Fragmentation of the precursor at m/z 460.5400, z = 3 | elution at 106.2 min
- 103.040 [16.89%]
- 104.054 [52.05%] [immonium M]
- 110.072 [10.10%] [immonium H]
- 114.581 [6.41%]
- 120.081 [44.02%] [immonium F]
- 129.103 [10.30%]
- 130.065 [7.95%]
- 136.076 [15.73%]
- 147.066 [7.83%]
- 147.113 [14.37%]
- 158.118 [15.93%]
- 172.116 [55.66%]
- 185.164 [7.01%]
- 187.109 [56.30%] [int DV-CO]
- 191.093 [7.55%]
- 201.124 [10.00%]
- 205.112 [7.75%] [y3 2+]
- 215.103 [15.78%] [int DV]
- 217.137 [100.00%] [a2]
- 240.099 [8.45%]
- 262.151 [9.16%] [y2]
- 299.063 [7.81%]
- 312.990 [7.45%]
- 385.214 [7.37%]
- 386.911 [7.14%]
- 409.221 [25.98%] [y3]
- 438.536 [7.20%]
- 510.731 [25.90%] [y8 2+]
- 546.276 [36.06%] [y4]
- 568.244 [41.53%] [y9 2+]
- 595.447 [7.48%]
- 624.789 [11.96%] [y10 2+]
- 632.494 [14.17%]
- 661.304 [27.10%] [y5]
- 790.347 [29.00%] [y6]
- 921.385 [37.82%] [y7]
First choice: MLDVMQ(deam)DHFSR, probable, 90%
Modifications: deamidation on Q6
Calculated monoisotopic mass: 1378.6010 Da
Precursor mass error: -2.0 ppm
Explained intensity: 69%
Protein: Clusterin (CLU, P10909)
Residues: 172-182
Taxon: Homo sapiens
Measured neutral mass: 1378.598 Da

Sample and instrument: The sample comes from Homo sapiens. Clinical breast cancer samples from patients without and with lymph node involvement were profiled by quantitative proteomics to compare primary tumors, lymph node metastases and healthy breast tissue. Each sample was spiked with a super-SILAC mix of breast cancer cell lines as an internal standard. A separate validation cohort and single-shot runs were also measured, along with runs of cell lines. Method used for fragmentation: HCD.